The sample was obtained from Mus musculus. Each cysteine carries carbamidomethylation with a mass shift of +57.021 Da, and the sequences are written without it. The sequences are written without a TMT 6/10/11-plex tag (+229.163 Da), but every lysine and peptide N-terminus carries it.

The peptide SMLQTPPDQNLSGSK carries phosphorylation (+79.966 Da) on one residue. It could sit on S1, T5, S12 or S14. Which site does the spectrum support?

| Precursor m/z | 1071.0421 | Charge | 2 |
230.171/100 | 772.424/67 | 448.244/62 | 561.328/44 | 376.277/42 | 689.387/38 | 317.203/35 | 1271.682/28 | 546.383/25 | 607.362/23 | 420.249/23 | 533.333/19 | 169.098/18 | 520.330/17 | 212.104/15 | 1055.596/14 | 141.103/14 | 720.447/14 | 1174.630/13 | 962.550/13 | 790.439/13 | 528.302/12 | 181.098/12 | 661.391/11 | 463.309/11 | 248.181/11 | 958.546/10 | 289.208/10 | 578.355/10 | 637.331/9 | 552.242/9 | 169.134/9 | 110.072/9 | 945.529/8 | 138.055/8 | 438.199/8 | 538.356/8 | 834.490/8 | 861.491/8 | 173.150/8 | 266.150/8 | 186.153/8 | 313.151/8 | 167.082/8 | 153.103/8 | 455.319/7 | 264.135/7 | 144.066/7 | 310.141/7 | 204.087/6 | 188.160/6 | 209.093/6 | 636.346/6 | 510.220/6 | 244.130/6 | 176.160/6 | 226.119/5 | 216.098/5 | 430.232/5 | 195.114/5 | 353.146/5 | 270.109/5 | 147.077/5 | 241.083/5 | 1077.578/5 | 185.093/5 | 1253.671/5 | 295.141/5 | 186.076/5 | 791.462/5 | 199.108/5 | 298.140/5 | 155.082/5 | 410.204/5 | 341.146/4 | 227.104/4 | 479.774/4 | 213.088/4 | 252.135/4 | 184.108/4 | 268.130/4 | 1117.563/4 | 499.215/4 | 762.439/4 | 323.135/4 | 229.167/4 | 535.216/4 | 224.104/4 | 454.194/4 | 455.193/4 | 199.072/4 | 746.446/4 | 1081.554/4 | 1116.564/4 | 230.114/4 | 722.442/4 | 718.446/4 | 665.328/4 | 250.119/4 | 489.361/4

The peptide is SMLQT[+79.9663]PPDQNLSGSK; the site is T5. Compatible with b2 at 448.244, b3 at 561.328 and b4 at 689.387: T5. Not compatible: S1. y4 at 607.362, y5 at 720.447 and y10 at 1271.682: consistent with T5, not with S12. Ion evidence (y3 at 520.330, y4 at 607.362 and y10 at 1271.682) fits T5, not S14.

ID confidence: 0.99
Ions assigned: 376.277 (y1), 463.309 (y2), 520.330 (y3), 607.362 (y4), 720.447 (y5), 834.490 (y6), 962.550 (y7), 1077.578 (y8), 1174.630 (y9), 1271.682 (y10), 636.346 (y10^2), 317.203 (b1), 448.244 (b2), 561.328 (b3), 689.387 (b4), 945.529 (y7-NH3), 1253.671 (y10-H2O), 430.232 (b2-H2O), 772.424 (b5-H3PO4), 1081.554 (b8-H3PO4), 289.208 (a1), 420.249 (a2), 533.333 (a3), 661.391 (a4), 185.093 (int(PD-CO)), 195.114 (int(PP)), 213.088 (int(PD)), 310.141 (int(PPD)), 341.146 (int(PDQ)), 438.199 (int(PPDQ)), 455.193 (int(PDQN)), 552.242 (int(PPDQN)), 665.328 (int(PPDQNL)), 230.171 (tag ion)